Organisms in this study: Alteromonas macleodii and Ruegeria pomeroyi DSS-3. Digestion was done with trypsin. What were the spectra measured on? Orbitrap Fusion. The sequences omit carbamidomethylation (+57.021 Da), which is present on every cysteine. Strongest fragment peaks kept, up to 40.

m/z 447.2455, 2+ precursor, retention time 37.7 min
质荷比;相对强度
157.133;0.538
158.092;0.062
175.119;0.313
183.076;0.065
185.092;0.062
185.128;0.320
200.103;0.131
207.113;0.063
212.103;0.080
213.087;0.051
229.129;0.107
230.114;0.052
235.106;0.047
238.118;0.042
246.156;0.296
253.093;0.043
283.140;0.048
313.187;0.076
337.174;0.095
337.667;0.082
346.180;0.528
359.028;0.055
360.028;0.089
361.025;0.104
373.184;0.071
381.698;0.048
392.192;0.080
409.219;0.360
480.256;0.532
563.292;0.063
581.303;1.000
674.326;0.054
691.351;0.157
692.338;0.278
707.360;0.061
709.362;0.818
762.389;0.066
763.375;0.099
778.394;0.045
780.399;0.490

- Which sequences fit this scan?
  LAQTAYAR
Confidence in the match: 99%

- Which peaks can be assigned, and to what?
  581.303 y5, 709.362 y6, 157.133 a2, 480.256 y4, 346.180 y6-H2O 2+, 780.399 y7, 409.219 y3, 185.128 b2, 175.119 y1, 246.156 y2, 692.338 y6-NH3, 691.351 y6-H2O, 200.103 int AQ, 229.129 y2-NH3, 763.375 y7-NH3, 212.103 int QT-H2O, 392.192 y3-NH3, 313.187 b3, 762.389 y7-H2O, 207.113 int AY-CO, 563.292 y5-H2O, 158.092 y1-NH3, 230.114 int QT, 381.698 y7-H2O 2+, 235.106 int AY

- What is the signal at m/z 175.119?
  The signal at m/z 175.119 corresponds to y1, namely the last residue (R), charge 1+.

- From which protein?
  Bifunctional purine biosynthesis protein PurH (purH, Q5LN38, Ruegeria pomeroyi), residues 176 to 183.